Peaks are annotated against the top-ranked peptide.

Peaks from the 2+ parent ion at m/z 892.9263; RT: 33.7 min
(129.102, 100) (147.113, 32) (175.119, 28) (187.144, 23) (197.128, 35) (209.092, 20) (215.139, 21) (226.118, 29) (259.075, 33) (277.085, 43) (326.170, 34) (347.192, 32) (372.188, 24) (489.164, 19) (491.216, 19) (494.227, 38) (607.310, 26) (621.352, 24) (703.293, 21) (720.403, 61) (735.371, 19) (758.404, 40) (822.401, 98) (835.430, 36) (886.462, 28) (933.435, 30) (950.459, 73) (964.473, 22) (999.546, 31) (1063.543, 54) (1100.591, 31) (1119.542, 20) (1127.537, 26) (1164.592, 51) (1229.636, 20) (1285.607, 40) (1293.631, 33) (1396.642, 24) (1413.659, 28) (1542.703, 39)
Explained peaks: y1 +R at 175.119; y6 at 720.403; y7 +D at 835.430; y8 +E at 964.473; y9 +Y at 1127.537; y11 +GT at 1285.607; y12 +Q at 1413.659; y13 +E at 1542.703; b3 +NKE at 372.188; y12-NH3 at 1396.642; b2-NH3 at 226.118; internal EDFV at 491.216
Rank 1: NKEQGTYEDFVEGLR
Est. probability: 0.99
PTMs: none | Formula: C77H117N21O28 | Calculated mass: 1783.8377 Da | Mass error: +0.2 ppm | Matched intensity: 27% | Cleavages seen: 8 of 14 | Organism: Homo sapiens | Observed mass: 1783.838 Da

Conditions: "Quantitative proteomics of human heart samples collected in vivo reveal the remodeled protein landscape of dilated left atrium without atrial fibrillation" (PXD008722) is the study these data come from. The biological material was derived from Homo sapiens. Conditions of this sample: material: right atrium biopsy; clinical group: mitral valve regurgitation; fraction: 9. The proteins underwent trypsin digestion. The fragmentation method was HCD, and the measurements were made on Q Exactive.